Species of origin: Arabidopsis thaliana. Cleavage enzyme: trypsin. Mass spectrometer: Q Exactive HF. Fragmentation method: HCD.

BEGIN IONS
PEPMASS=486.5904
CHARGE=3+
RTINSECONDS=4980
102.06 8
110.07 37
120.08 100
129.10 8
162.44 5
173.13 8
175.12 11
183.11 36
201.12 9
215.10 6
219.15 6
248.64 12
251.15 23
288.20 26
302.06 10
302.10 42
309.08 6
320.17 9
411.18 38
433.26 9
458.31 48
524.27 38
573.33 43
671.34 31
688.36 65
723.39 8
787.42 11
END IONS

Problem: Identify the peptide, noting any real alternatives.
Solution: LHC[Carbamidomethyl]IFVDN[Deamidated]GLLR (prob. 0.99)

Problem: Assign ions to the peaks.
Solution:
ion	m/z
immonium H	110.07
immonium F	120.08
y1	175.12
internal-VD	215.10
b2	251.15
y2	288.20
b3	411.18
y4	458.31
b4	524.27
y5	573.33
b5	671.34
y6	688.36
y7	787.42

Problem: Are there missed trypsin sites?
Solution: No.

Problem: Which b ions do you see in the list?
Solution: b2, b3, b4 and b5.